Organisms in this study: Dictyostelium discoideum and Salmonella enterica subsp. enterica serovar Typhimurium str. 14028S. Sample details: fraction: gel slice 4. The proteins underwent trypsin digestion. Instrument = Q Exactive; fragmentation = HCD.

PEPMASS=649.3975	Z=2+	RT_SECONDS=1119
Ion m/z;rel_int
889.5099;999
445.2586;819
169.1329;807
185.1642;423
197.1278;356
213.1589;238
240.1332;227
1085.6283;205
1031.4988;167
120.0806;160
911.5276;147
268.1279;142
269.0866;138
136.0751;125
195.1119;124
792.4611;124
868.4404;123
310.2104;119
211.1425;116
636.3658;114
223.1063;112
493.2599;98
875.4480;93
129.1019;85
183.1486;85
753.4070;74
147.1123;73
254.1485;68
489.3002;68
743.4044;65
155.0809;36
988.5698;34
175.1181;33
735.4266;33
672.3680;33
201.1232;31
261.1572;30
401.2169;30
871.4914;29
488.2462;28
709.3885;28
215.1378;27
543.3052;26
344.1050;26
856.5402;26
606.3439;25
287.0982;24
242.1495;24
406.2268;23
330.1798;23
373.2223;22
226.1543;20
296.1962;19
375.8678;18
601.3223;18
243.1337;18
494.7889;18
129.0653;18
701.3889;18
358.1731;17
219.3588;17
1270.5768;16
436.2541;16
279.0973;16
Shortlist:
* VLPVPGVFSLAAK [0.99]
Modifications: none
Monoisotopic mass: 1296.7806 Da
Mass error: -0.1 ppm
Share of listed intensity explained: 70%
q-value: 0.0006
Protein match: Uncharacterized protein (DDB_G0293724, Q54BI8)
Residues: 417-429
Fragment ions: y1+ 147.1123, y5+ 489.3002, y6+ 636.3658, y7+ 735.4266, y8+ 792.4611, y9+ 889.5099, y9++ 445.2586, y10+ 988.5698, y10++ 494.7889, y11+ 1085.6283, b2+ 213.1589, b3+ 310.2104, y1-H2O+ 129.1019, y2-NH3+ 201.1232, y9-H2O+ 871.4914, y9-H2O++ 436.2541, a2+ 185.1642, internal PG 155.0809, internal PV-CO 169.1329, internal LP-CO 183.1486, internal PV 197.1278, internal LP 211.1425, internal VPG 254.1485, internal PGVF 401.2169, internal PGVFS 488.2462, imm. F 120.0806